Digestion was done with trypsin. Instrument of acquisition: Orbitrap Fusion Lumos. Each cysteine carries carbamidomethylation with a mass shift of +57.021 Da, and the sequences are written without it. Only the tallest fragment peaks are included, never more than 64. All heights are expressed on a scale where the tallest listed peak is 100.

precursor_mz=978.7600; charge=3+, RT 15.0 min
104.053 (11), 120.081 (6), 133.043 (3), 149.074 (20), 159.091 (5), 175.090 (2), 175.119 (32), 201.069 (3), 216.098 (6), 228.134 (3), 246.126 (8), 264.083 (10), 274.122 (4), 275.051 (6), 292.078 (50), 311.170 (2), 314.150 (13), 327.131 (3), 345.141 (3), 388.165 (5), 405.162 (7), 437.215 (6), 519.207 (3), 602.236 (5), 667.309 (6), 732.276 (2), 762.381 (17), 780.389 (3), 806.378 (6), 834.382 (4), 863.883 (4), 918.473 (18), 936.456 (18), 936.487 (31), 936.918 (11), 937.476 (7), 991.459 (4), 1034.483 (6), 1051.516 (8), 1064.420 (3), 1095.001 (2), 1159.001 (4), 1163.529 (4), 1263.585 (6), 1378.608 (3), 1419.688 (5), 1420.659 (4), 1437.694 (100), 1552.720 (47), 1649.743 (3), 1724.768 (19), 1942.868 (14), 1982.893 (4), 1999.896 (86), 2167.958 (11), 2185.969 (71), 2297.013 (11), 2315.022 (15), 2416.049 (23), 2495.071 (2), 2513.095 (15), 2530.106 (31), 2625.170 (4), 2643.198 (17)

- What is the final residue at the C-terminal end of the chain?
  The residue is arginine (R).

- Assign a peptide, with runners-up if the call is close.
  MCINTEWGAFGDDGSLEDIRTEFDR
Chance of being right: 99%
Also possible: -

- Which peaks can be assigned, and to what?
  175.119 is y1; 437.215 is y3; 667.309 is y5; 936.487 is y7; 1051.516 is y8; 1437.694 is y12; 1552.720 is y13; 834.382 is y14++; 1724.768 is y15; 1942.868 is y17; 1999.896 is y18; 2185.969 is y19; 2315.022 is y20; 2416.049 is y21; 2530.106 is y22; 2643.198 is y23; 292.078 is b2; 405.162 is b3; 519.207 is b4; 806.378 is y6-NH3; 918.473 is y7-H2O; 1034.483 is y8-NH3; 1163.529 is y9-NH3; 1419.688 is y12-H2O; 1420.659 is y12-NH3; 1649.743 is y14-H2O; 2167.958 is y19-H2O; 2297.013 is y20-H2O; 2513.095 is y22-NH3; 2625.170 is y23-H2O; 602.236 is b5-H2O; 264.083 is a2; 216.098 is internal NT; 228.134 is internal IN; 246.126 is internal CI-CO; 274.122 is internal CI; 327.131 is internal NTE-H2O; 345.141 is internal NTE; 388.165 is internal CIN; 104.053 is imm. M; 120.081 is imm. F; 133.043 is imm. C(cam); 159.091 is imm. W

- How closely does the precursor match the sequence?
  The m/z calculates to 978.7605, so the error is -0.5 ppm.

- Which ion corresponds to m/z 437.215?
  mz=437.215; ion=y3; description=the last 3 residues (FDR), charge 1+

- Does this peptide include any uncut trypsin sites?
  Yes: after R20 (1 in all).